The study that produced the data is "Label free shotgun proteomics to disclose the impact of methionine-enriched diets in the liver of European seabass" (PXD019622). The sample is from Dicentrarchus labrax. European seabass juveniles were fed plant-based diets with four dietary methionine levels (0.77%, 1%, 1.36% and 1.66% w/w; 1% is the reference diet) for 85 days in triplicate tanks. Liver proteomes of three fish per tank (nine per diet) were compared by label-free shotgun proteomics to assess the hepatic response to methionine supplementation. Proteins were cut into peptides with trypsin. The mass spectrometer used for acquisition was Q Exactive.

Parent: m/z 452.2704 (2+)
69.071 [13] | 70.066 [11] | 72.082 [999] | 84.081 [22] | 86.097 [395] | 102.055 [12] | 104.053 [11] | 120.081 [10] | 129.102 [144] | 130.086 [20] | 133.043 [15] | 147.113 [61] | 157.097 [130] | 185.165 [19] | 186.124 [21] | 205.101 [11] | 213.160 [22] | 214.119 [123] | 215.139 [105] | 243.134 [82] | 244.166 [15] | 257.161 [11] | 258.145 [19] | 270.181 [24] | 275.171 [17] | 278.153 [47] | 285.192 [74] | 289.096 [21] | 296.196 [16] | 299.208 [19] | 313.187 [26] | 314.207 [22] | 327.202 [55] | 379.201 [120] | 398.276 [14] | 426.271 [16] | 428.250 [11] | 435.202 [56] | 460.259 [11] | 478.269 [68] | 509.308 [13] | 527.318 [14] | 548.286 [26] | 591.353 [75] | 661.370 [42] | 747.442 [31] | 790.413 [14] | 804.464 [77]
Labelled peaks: immonium V 72.082, immonium K-NH3 84.081, immonium L/I 86.097, immonium M 104.053, a(2) 129.102, y(1)-NH3 130.086, y(1) 147.113, b(2) 157.097, internal VI-CO 185.165, a(3) 186.124, internal VI 213.160, b(3) 214.119, internal GVI 270.181, y(2) 278.153, a(4) 285.192, internal IVT-H2O 296.196, b(4) 313.187, internal IVT 314.207, internal GGVI 327.202, y(3) 379.201, a(5) 398.276, b(5) 426.271, y(4)-H2O 460.259, y(4) 478.269, y(5) 591.353, y(7) 747.442, y(8) 804.464
Match: VGGVIVTMK
P(correct): 0.99
Other contenders: none in contention
Molecular formula: C40H74N10O11S
Theoretical neutral mass: 902.5259 Da
Error: +0.4 ppm
Backbone bonds with an ion: 8 of 8
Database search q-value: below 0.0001
Species: Dicentrarchus labrax
Neutral mass: 902.526 Da